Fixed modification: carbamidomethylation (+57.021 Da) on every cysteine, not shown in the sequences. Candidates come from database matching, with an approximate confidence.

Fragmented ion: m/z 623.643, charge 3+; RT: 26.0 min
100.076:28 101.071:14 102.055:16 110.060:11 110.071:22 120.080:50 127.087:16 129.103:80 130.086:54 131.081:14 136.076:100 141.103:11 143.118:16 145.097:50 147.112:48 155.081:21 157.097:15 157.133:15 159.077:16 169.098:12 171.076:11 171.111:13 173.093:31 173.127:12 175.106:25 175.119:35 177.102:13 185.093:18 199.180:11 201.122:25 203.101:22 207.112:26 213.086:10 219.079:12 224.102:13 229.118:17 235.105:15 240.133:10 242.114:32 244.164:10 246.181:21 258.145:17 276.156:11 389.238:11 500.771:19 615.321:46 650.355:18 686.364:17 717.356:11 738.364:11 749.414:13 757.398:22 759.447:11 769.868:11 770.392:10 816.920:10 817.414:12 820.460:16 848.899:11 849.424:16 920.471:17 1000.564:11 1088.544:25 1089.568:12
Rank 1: ATSAGM[+15.9949]KEQEAVNFLEK
Confidence: 0.99
Elemental formula: C79H129N21O29S
Explained intensity: 37%
Backbone bonds with an ion: 8 of 16
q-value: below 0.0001
Residues the ladder does not order: A1-T2, S3-A4, G5-E10, N13-F14
Assignments: y1-H2O 129.103, y1-NH3 130.086, a2 145.097, immonium F 120.080, y1 147.112, b3-H2O 242.114, b2 173.093, b2-H2O 155.081, y5 650.355, y2-H2O 258.145, y7 820.460, immonium E 102.055, immonium Q 101.071, y6 749.414, y3 389.238, y2 276.156, y15^2 848.899, y13^2 769.868

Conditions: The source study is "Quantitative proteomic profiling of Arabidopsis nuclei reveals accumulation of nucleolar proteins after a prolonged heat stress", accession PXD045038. Taxonomy: Arabidopsis thaliana. Peptides were produced with trypsin as the protease. Spectra were acquired on Q Exactive Plus.